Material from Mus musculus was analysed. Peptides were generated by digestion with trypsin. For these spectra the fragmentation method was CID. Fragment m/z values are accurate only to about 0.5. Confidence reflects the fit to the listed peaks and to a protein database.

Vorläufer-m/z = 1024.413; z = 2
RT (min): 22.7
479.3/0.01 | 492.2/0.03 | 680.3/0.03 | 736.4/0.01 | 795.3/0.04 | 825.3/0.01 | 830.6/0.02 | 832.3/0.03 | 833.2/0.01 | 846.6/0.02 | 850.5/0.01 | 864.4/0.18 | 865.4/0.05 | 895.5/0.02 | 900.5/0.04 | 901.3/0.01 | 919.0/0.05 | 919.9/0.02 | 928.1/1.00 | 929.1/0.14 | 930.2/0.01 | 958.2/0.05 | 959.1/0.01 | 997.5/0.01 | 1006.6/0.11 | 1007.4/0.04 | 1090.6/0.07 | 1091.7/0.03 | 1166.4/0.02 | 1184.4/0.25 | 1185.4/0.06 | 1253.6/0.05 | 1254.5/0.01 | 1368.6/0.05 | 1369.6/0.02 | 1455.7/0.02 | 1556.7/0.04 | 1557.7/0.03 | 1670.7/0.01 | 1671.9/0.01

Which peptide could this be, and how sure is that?
1) TFETKEQPEYDSTDGEGD - near certain

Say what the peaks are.
1184.4  y11
864.4  b7
1090.6  b9
1185.4  y11 isotope
1253.6  b10
865.4  b7 isotope
1368.6  b11
1556.7  b13
795.3  y8
900.5  y16 2+
1557.7  b13 isotope
1091.7  b9 isotope
492.2  y5
680.3  y7
846.6  b7-H2O
1369.6  b11 isotope
1166.4  y11-H2O
1455.7  b12
736.4  b6
1254.5  b10 isotope
479.3  b4

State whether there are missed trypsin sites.
1, namely after K5.

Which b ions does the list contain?
b4, b6, b7, b9, b10, b11, b12 and b13.

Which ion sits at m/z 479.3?
The signal at m/z 479.3 is annotated b4: the first 4 residues (TFET), charge 1+.